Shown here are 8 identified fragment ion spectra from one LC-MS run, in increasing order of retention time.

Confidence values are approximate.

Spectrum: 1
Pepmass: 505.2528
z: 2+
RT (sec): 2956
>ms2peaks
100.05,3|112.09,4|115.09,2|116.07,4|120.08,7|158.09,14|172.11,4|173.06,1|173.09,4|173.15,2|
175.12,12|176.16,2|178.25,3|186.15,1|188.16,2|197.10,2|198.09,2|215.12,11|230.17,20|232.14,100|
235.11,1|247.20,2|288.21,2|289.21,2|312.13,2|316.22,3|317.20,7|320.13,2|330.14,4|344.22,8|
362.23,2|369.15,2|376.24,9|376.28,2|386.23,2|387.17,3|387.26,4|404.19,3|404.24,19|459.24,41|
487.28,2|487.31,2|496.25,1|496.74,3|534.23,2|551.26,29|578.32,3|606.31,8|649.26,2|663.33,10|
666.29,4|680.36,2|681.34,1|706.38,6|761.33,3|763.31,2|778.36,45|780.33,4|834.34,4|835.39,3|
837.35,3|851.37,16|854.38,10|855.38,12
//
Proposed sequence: [+229.1629]-NDFGDGR, 99%
Molecular formula: C39[13C]4H65N12[15N]O15; Explained intensity: 70%; Organism: Desulfitobacterium hafniense; Measured neutral mass: 1008.491 Da; Residues whose order the peaks leave open: none
Fragment matches:
mz,ion
112.09,immonium R-NH3
120.08,immonium F
158.09,y(1)-NH3
173.06,internal GD
175.12,y(1)
215.12,y(2)-NH3
230.17,cleaved tag
232.14,y(2)
316.22,a(1)
320.13,internal DFG
330.14,y(3)-NH3
344.22,b(1)
387.17,y(4)-NH3
404.19,y(4)
459.24,b(2)
496.25,prec-H2O++
496.74,prec-NH3++
534.23,y(5)-NH3
551.26,y(5)
578.32,a(3)
606.31,b(3)
649.26,y(6)-NH3
663.33,b(4)
666.29,y(6)
761.33,b(5)-NH3
778.36,b(5)
835.39,b(6)

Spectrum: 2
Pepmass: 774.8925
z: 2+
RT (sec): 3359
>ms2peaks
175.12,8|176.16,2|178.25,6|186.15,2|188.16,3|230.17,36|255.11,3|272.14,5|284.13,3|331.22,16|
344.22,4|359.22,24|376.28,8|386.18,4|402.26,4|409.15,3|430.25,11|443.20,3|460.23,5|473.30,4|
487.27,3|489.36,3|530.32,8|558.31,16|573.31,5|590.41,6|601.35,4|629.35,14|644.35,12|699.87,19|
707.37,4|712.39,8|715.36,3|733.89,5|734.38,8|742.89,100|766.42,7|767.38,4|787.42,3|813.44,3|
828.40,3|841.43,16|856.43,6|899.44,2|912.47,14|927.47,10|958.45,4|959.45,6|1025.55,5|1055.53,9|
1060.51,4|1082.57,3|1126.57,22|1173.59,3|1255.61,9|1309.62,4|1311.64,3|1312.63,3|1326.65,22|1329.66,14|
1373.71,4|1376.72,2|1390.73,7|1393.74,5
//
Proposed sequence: [+229.1629]-EAQAM[+15.9949]EALGNNR, 99%
Molecular formula: C59[13C]4H106N19[15N]O23S; Explained intensity: 66%; Organism: Desulfitobacterium hafniense; Measured neutral mass: 1547.770 Da; Residues whose order the peaks leave open: M5-E6, G9-N11
Fragment matches:
mz,ion
175.12,y(1)
230.17,cleaved tag
272.14,y(2)-NH3
331.22,a(1)
359.22,b(1)
386.18,y(3)-NH3
402.26,a(2)
430.25,b(2)
443.20,y(4)-NH3
460.23,y(4)
530.32,a(3)
558.31,b(3)
573.31,y(5)
601.35,a(4)
629.35,b(4)
644.35,y(6)
712.39,b(5)-CH4SO
742.89,prec-CH4SO++
841.43,b(6)-CH4SO
856.43,y(8)-CH4SO
912.47,b(7)-CH4SO
927.47,y(9)-CH4SO
958.45,b(7)-H2O
1025.55,b(8)-CH4SO
1055.53,y(10)-CH4SO
1082.57,b(9)-CH4SO
1126.57,y(11)-CH4SO

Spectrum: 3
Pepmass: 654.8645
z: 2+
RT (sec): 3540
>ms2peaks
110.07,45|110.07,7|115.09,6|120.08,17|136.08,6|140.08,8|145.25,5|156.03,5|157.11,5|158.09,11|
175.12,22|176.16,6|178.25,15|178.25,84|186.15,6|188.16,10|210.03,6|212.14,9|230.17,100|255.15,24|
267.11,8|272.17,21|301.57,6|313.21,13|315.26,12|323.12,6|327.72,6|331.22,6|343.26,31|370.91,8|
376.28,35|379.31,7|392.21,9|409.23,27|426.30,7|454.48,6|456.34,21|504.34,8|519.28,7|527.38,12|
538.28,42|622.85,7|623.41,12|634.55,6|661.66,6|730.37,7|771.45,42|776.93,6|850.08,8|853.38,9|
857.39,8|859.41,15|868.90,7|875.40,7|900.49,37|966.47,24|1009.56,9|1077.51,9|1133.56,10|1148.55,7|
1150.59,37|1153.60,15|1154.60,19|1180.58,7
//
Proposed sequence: [+229.1629]-LIAEDEHPR, 99%
Molecular formula: C54[13C]4H94N15[15N]O18; Explained intensity: 50%; Organism: Desulfitobacterium hafniense; Measured neutral mass: 1307.714 Da; Residues whose order the peaks leave open: E4-D5
Fragment matches:
mz,ion
110.07,immonium H
157.11,y(1)-H2O
158.09,y(1)-NH3
175.12,y(1)
230.17,cleaved tag
255.15,y(2)-NH3
272.17,y(2)
315.26,a(1)
343.26,b(1)
392.21,y(3)-NH3
409.23,y(3)
456.34,b(2)
519.28,b(7)++
527.38,b(3)
538.28,y(4)
771.45,b(5)
853.38,y(7)
900.49,b(6)
966.47,y(8)

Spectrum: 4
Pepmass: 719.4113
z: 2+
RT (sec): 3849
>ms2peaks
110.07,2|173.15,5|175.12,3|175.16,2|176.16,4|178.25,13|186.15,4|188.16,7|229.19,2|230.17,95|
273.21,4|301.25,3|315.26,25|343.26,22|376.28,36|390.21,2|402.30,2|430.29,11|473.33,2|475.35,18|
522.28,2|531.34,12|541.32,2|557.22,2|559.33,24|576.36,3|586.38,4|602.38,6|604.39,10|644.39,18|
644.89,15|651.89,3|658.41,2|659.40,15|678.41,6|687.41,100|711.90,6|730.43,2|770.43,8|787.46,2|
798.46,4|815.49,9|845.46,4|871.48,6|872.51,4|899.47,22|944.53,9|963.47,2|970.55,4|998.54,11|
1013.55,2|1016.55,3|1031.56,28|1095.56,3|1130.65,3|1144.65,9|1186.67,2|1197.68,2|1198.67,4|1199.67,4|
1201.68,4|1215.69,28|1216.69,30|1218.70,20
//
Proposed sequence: [+229.1629]-ISEQM[+15.9949]EVK[+229.1629], 99%
Molecular formula: C56[13C]8H110N12[15N]2O20S; Explained intensity: 63%; Organism: Desulfitobacterium hafniense; Measured neutral mass: 1436.808 Da; Residues whose order the peaks leave open: Q4-M5
Fragment matches:
mz,ion
230.17,cleaved tag
315.26,a(1)
343.26,b(1)
376.28,y(1)
402.30,a(2)
430.29,b(2)
475.35,y(2)
531.34,a(3)
541.32,b(3)-H2O
559.33,b(3)
586.38,y(3)-H2O
604.39,y(3)
687.41,prec-CH4SO++
770.43,b(5)-CH4SO
815.49,y(5)-CH4SO
899.47,b(6)-CH4SO
944.53,y(6)-CH4SO
963.47,b(6)
998.54,b(7)-CH4SO
1031.56,y(7)-CH4SO
1095.56,y(7)

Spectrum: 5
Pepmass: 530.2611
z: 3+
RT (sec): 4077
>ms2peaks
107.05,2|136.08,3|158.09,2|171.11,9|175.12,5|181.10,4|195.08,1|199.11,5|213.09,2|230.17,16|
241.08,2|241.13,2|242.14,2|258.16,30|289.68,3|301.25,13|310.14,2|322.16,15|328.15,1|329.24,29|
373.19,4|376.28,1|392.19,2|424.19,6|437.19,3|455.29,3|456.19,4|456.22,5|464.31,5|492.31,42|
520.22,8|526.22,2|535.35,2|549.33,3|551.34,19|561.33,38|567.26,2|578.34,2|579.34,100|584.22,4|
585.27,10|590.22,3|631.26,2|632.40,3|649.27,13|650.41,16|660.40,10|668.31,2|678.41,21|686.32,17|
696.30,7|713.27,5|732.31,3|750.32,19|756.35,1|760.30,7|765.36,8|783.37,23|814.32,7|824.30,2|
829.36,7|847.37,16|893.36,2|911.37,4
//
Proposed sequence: [+229.1629]-VYSVPTEM[+15.9949]DM[+15.9949]R, 99%
Molecular formula: C64[13C]4H110N15[15N]O23S2; Explained intensity: 79%; Organism: Desulfitobacterium hafniense; Measured neutral mass: 1587.761 Da; Residues whose order the peaks leave open: none
Fragment matches:
mz,ion
136.08,immonium Y
158.09,y(1)-NH3
171.11,internal PT-CO
175.12,y(1)
181.10,internal PT-H2O
199.11,internal PT
230.17,cleaved tag
258.16,y(2)-CH4SO
301.25,a(1)
310.14,internal PTE-H2O
322.16,y(2)
328.15,internal PTE
329.24,b(1)
373.19,y(3)-CH4SO
424.19,y(7)-CH4SO++
437.19,y(3)
456.19,y(7)++
464.31,a(2)
492.31,b(2)
520.22,y(4)-CH4SO
551.34,a(3)
561.33,b(3)-H2O
579.34,b(3)
584.22,y(4)
590.22,internal PTEM[+15.9949]D
649.27,y(5)-CH4SO
650.41,a(4)
660.40,b(4)-H2O
678.41,b(4)
713.27,y(5)
750.32,y(6)-CH4SO
814.32,y(6)
847.37,y(7)-CH4SO
893.36,y(7)-H2O
911.37,y(7)

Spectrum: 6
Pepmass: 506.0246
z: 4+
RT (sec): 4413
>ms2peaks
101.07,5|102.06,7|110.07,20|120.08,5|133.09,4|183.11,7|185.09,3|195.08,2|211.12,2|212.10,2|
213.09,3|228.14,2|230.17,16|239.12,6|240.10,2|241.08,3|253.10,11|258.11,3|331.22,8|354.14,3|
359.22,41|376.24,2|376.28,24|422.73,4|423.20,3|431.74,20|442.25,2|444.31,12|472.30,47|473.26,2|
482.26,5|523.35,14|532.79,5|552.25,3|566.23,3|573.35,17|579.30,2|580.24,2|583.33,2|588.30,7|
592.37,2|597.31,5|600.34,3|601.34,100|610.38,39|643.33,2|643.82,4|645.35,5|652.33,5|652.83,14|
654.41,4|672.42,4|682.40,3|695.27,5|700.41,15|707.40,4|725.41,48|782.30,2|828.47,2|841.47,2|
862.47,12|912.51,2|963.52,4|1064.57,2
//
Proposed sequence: [+229.1629]-EIEVQETTHDSFK[+229.1629], 99%
Molecular formula: C83[13C]8H143N19[15N]2O30; Explained intensity: 89%; Organism: Desulfitobacterium hafniense; Measured neutral mass: 2020.069 Da; Residues whose order the peaks leave open: none
Fragment matches:
mz,ion
101.07,immonium Q
102.06,immonium E
110.07,immonium H
120.08,immonium F
211.12,internal TH-CO
228.14,internal VQ
230.17,cleaved tag
239.12,internal TH
240.10,internal QE-H2O
253.10,internal HD
258.11,internal QE
331.22,a(1)
354.14,internal THD
359.22,b(1)
376.28,y(1)
422.73,y(5)-H2O++
431.74,y(5)++
444.31,a(2)
472.30,b(2)
473.26,y(6)-H2O++
482.26,y(6)++
523.35,y(2)
532.79,y(7)++
573.35,a(3)
583.33,b(3)-H2O
588.30,y(8)-H2O++
592.37,y(3)-H2O
597.31,y(8)++
601.34,b(3)
610.38,y(3)
652.33,y(9)-H2O++
652.83,y(9)-NH3++
672.42,a(4)
682.40,b(4)-H2O
700.41,b(4)
707.40,y(4)-H2O
725.41,y(4)
828.47,b(5)
862.47,y(5)
963.52,y(6)
1064.57,y(7)

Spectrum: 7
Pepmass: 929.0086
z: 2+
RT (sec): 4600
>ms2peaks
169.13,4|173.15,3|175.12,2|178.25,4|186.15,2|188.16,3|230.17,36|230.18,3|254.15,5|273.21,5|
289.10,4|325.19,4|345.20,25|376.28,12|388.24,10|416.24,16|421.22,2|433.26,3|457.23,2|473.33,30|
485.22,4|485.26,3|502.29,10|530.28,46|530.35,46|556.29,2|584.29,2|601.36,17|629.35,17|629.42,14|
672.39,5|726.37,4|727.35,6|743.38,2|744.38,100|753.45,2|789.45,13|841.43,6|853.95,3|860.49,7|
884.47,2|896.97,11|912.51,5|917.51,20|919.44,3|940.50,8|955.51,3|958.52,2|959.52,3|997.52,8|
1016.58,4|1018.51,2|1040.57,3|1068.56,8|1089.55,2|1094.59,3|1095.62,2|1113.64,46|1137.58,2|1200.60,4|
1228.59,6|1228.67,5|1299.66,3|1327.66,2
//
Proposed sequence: [+229.1629]-DANVDPVGAC[+57.0215]VGPK[+229.1629], 99%
Molecular formula: C74[13C]8H135N19[15N]2O25S; Explained intensity: 87%; Organism: Desulfitobacterium hafniense; Measured neutral mass: 1856.003 Da; Residues whose order the peaks leave open: none
Fragment matches:
mz,ion
230.17,cleaved tag
254.15,internal PVG
289.10,internal GAC[+57.0215]
325.19,internal PVGA
345.20,b(1)
376.28,y(1)
388.24,a(2)
416.24,b(2)
473.33,y(2)
485.22,internal PVGAC[+57.0215]
502.29,a(3)
530.28,b(3)
530.35,y(3)
584.29,internal PVGAC[+57.0215]V
601.36,a(4)
629.35,b(4)
629.42,y(4)
726.37,b(5)-H2O
727.35,b(5)-NH3
744.38,b(5)
789.45,y(5)
841.43,b(6)
860.49,y(6)
912.51,a(7)
917.51,y(7)
940.50,b(7)
997.52,b(8)
1016.58,y(8)
1040.57,a(9)
1068.56,b(9)
1113.64,y(9)
1200.60,a(10)
1228.59,b(10)
1228.67,y(10)
1299.66,a(11)
1327.66,b(11)

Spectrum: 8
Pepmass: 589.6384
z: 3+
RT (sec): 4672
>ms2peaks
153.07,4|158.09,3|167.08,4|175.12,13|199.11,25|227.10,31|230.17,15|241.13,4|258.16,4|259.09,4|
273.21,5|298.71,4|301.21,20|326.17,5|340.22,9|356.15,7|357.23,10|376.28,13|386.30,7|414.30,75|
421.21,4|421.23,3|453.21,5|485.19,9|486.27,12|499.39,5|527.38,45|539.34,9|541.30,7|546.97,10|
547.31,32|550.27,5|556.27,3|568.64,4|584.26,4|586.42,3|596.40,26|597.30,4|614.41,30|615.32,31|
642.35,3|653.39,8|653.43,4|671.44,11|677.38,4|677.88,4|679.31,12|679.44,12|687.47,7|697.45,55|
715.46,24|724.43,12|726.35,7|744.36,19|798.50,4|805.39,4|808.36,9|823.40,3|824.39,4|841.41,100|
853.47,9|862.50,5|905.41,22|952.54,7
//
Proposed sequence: [+229.1629]-ALLSTM[+15.9949]PEEEVM[+15.9949]R, 99%
Molecular formula: C71[13C]4H128N17[15N]O26S2; Explained intensity: 77%; Organism: Desulfitobacterium hafniense; Measured neutral mass: 1765.893 Da; Residues whose order the peaks leave open: V11-M12
Fragment matches:
mz,ion
153.07,y(2)-NH3++
158.09,y(1)-NH3
175.12,y(1)
199.11,internal PE-CO
227.10,internal PE
230.17,cleaved tag
258.16,y(2)-CH4SO
259.09,internal EE
273.21,a(1)
301.21,b(1)
356.15,internal PEE
357.23,y(3)-CH4SO
386.30,a(2)
414.30,b(2)
421.21,y(7)-CH4SO++
421.23,y(3)
453.21,y(7)++
485.19,internal PEEE
486.27,y(4)-CH4SO
499.39,a(3)
527.38,b(3)
550.27,y(4)
584.26,internal PEEEV
586.42,a(4)
596.40,b(4)-H2O
614.41,b(4)
615.32,y(5)-CH4SO
679.31,y(5)
687.47,a(5)
697.45,b(5)-H2O
715.46,b(5)
744.36,y(6)-CH4SO
798.50,b(6)-CH4SO
808.36,y(6)
841.41,y(7)-CH4SO
862.50,b(6)
905.41,y(7)

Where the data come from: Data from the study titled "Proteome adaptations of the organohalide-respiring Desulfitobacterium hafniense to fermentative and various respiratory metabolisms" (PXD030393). This sample is of Desulfitobacterium hafniense DCB-2 origin. Sample details: strain: DCB-2; material: cells; extract: OFF-Gel peptide fraction; fraction: 01. enzyme=trypsin. Spectra were recorded on Orbitrap Fusion Lumos using HCD fragmentation.